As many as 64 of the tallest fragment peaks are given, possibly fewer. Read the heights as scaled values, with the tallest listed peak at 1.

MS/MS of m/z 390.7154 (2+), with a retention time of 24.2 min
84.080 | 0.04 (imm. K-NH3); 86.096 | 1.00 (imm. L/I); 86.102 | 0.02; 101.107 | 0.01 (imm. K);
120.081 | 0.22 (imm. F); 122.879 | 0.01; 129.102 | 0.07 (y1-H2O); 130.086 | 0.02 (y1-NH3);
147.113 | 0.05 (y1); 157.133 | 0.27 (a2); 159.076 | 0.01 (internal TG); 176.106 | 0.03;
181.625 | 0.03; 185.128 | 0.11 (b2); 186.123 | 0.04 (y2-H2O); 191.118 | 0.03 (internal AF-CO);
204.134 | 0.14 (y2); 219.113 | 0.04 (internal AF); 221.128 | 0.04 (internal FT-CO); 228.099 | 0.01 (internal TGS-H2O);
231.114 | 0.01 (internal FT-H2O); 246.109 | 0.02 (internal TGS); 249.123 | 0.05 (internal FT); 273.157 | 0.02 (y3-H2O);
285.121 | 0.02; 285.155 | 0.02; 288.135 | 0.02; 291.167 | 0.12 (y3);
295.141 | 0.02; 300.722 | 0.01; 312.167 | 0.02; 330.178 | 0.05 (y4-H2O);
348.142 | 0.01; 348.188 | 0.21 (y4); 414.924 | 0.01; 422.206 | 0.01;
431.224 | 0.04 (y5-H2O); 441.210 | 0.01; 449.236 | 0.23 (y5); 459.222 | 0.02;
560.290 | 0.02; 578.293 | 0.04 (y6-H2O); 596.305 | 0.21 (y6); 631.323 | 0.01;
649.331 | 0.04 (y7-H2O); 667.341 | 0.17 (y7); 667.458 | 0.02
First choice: IAFTGSGK, probability 0.99
Monoisotopic mass: 779.4178 Da
Mass error: -1.9 ppm
Matched intensity: 92%
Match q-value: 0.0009
Order not fixed by the main ion series: none

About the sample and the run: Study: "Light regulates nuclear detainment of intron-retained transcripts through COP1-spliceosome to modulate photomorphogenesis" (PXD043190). The sample derives from Arabidopsis thaliana. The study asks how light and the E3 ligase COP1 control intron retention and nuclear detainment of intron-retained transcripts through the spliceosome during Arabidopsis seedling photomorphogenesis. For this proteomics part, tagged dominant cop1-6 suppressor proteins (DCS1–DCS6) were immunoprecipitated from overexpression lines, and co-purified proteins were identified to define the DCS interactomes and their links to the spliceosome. Experimental condition: genotype: DCS2 overexpression (YFP tag); treatment: immunoprecipitation bait DCS2 (YFP tag). The peptides result from digestion with trypsin. Note that the data were acquired on Orbitrap Fusion with HCD fragmentation.